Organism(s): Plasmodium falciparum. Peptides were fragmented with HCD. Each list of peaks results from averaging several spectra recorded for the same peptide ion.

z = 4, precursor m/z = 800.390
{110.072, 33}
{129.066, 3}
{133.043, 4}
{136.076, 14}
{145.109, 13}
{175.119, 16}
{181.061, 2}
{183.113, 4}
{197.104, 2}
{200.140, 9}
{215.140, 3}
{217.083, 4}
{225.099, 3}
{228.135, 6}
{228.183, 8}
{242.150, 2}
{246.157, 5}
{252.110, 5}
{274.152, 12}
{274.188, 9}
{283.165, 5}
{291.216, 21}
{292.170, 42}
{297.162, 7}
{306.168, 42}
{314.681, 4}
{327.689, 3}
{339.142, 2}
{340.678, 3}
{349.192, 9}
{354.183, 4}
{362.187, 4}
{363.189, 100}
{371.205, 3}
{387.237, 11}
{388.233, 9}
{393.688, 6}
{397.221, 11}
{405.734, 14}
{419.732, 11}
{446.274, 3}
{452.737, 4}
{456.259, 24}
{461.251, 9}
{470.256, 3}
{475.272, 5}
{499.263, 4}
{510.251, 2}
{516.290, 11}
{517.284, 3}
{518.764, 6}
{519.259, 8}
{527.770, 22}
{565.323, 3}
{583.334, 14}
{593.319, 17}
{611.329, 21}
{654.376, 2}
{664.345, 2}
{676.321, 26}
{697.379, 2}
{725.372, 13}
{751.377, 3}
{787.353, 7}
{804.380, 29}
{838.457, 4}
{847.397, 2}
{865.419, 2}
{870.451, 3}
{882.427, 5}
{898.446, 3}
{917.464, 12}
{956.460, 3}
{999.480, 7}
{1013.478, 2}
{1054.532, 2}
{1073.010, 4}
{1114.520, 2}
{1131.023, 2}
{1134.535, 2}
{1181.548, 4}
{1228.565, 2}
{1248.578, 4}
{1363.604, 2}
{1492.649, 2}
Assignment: [+144.1021]-ELSHNITDFSFK[+144.1021]EDNSEIQC[+57.0215]QNVR (confidence 99%)
Modifications: an iTRAQ 4-plex tag on the N-terminus, an iTRAQ 4-plex tag on K12 and carbamidomethylation on C20
Elemental formula: C130[13C]6H212N38[15N]2O47S
Intensity explained: 74%
Backbone bonds with an ion: 16 of 23
Source protein: High molecular weight rhoptry protein 3 (RhopH3, Q8I395)
Protein positions: 402-425
Species: Plasmodium falciparum
Explained peaks: 363.189 = b5++, 306.168 = b4++, 110.072 = imm. H, 804.380 = y6, 676.321 = y5, 456.259 = b3-H2O, 527.770 = b8++, 611.329 = b4, 593.319 = b4-H2O, 175.119 = y1, 583.334 = a4, 725.372 = b5, 145.109 = intact tag, 917.464 = y7, 274.152 = b1, 419.732 = b6++, 387.237 = b2, 516.290 = y4, 388.233 = y3, 274.188 = y2, 461.251 = b7-H2O++, 200.140 = internal NI-CO, 519.259 = b8-NH3++, 787.353 = y6-NH3, 297.162 = b4-H2O++, 999.480 = y15++, 518.764 = b8-H2O++, 228.135 = internal NI, 252.110 = internal HN, 882.427 = y13++, 246.157 = a1, 1073.010 = y16++, 217.083 = internal TD, 354.183 = b5-H2O++, 499.263 = y4-NH3, 838.457 = b6, 133.043 = imm. C(cam), 371.205 = y3-NH3, 517.284 = y4 iso1, 446.274 = a3, 225.099 = internal SH, 215.140 = internal IT, 470.256 = b7++, 664.345 = internal FK[+144.1021]ED, 654.376 = internal FSFK[+144.1021], 697.379 = a5, 339.142 = internal SHN, 1054.532 = b8, 242.150 = internal IQ, 197.104 = internal SH-CO